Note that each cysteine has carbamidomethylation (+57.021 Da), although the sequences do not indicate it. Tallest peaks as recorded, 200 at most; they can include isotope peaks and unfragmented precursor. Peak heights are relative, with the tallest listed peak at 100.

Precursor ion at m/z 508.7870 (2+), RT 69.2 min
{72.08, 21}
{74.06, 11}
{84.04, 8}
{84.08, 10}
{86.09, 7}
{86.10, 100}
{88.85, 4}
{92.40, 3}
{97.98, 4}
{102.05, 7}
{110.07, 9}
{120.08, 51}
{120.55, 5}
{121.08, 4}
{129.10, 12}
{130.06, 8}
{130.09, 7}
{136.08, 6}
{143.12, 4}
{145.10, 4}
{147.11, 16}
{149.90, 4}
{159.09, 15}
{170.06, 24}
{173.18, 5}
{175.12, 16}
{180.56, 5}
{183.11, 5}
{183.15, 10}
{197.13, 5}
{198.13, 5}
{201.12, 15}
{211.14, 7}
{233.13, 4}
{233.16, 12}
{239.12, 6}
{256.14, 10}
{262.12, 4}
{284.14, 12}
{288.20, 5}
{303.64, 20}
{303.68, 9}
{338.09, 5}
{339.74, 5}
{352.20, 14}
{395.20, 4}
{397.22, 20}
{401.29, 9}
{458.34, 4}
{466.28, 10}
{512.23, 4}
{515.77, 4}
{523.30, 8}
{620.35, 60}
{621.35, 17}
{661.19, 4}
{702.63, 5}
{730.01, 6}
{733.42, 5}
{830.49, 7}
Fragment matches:
86.10: immonium L/I
620.35: y6
397.22: b3
621.35: y6 M+1
175.12: y1
159.09: immonium W
352.20: y3-NH3
284.14: b2
256.14: a2
183.15: int(PI-CO)
466.28: y4
523.30: y5
211.14: int(PI)
830.49: y8
733.42: y7
Proposed peptides:
#1 WPIPGPPPR, probability 0.99
Molecular formula: C50H73N13O10
Matched intensity: 45%
Backbone bonds with an ion: 6 of 8
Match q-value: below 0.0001
Organism: Homo sapiens
Measured neutral mass: 1015.559 Da

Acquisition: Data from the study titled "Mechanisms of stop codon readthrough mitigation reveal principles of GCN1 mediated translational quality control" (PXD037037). The study covers Caenorhabditis elegans and Homo sapiens. Cleaved with trypsin. Recorded with HCD fragmentation (instrument: Q Exactive HF).